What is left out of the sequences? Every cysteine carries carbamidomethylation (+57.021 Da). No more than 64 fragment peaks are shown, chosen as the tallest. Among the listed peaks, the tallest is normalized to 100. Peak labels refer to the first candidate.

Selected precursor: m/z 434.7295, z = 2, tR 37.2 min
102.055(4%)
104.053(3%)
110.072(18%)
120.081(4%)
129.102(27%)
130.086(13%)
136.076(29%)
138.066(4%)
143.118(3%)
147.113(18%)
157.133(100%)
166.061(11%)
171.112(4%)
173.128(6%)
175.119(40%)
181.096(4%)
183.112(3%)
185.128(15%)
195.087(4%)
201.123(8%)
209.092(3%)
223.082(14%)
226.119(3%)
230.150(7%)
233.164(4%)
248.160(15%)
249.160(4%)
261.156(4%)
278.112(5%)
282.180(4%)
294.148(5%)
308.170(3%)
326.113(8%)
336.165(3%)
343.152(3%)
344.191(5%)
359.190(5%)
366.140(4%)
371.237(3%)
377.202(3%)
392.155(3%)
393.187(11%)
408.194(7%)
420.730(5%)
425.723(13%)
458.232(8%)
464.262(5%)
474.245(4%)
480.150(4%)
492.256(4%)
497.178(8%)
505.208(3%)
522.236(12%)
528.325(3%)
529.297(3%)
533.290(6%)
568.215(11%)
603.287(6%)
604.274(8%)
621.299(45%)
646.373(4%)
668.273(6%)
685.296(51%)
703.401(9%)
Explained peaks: 102.055 -> imm E, 110.072 -> imm H, 129.102 -> y1-H2O, 130.086 -> y1-NH3, 138.066 -> a1, 147.113 -> y1, 166.061 -> b1, 195.087 -> a2, 223.082 -> b2, 230.150 -> y2-H2O, 248.160 -> y2, 308.170 -> a3, 336.165 -> b3, 359.190 -> y3-H2O, 377.202 -> y3, 393.187 -> b4, 425.723 -> precursor-H2O++, 464.262 -> a5, 474.245 -> b5-H2O, 492.256 -> b5, 533.290 -> y5, 603.287 -> b6-H2O, 621.299 -> b6, 646.373 -> y6, 703.401 -> y7
Best hit: (fo)-HGLGVETK
Est. probability: 0.90
Runners-up: none in contention
Modifications: formylation on the N-terminus | Elemental formula: C37H61N11O13 | Protein match: Junctophilin-1 (Jph1, Q9ET80) | Position in protein: 70-77 | Measured neutral mass: 867.444 Da | Order not fixed by the main ion series: none

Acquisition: The sample comes from Mus musculus. Enzymatic digestion was performed using trypsin.